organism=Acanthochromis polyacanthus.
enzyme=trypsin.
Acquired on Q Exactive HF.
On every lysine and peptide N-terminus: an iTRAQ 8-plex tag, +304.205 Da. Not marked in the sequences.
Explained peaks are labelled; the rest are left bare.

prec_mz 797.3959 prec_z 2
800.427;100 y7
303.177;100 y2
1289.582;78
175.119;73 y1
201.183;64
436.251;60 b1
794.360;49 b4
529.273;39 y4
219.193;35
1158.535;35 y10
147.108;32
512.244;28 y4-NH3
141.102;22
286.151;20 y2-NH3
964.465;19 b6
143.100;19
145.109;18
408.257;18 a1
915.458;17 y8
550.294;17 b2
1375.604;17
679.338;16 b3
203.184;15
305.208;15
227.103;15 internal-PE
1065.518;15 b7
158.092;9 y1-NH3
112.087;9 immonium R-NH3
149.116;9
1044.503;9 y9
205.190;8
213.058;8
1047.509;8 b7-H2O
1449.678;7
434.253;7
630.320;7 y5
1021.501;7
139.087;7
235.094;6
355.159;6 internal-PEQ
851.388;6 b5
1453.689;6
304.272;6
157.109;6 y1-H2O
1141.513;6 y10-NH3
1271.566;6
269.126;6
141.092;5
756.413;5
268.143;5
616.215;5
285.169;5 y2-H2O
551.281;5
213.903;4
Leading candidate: MNEDGLTPEQR
Estimated probability: 0.99
Other candidates: none close
Elemental formula: C58[13C]7H108N19[15N]O24S
Precursor error: +0.1 ppm
Bond coverage: 9 of 10
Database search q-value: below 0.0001
Neutral mass: 1592.777 Da
Order taken from the database: P8-E9